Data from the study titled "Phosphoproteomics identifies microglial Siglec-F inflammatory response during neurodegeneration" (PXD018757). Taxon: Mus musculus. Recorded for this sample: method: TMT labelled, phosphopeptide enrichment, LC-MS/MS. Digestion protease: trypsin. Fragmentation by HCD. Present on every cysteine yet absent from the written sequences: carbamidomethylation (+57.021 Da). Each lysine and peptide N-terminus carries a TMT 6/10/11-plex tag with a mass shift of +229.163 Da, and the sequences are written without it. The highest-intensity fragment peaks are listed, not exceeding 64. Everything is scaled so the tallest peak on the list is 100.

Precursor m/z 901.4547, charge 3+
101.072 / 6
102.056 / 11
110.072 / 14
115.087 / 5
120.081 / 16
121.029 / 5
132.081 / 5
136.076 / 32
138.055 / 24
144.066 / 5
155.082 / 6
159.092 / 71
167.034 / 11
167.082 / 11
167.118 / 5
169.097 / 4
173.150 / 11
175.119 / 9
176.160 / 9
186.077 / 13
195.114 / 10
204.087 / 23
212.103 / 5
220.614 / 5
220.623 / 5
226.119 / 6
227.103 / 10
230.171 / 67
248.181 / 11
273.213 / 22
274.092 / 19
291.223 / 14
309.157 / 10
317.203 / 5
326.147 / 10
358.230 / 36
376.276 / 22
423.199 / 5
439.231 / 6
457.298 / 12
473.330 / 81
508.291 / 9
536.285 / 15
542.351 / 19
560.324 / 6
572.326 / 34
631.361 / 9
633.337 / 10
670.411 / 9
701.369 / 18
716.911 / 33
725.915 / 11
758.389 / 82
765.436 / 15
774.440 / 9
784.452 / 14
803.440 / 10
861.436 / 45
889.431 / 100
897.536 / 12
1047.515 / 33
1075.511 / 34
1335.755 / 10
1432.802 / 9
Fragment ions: immonium Q 101.072; immonium E 102.056; immonium W 159.092; int(PP-CO) 167.118; int(PP) 195.114; int(PN) 212.103; whole tag 230.171; int(PPN) 309.157; int(PNN) 326.147; b1 358.230; y1 376.276; int(PPNN) 423.199; int(PNNL) 439.231; b2 457.298; y2 473.330; int(PPNNL) 536.285; y3-H3PO4 542.351; b3 572.326; int(PPPNNL) 633.337; y4-H3PO4 670.411; b4 701.369; y11-H3PO4^2 716.911; b5 758.389; y12-H3PO4^2 765.436; y5-H3PO4 784.452; a6 861.436; b6 889.431; y6-H3PO4 897.536; a7 1047.515; b7 1075.511; y10-H3PO4 1335.755; y11-H3PO4 1432.802
What it could be:
1. QVDEGMWPPPNNLLNQS(ph)PK, probability 0.99
Modifications: phosphorylation on S17
Chemical formula: C111[13C]8H187N28[15N]2O37PS
Calculated monoisotopic mass: 2701.3341 Da
Matched intensity: 71%
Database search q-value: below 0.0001
Residues whose order the peaks leave open: P8-S17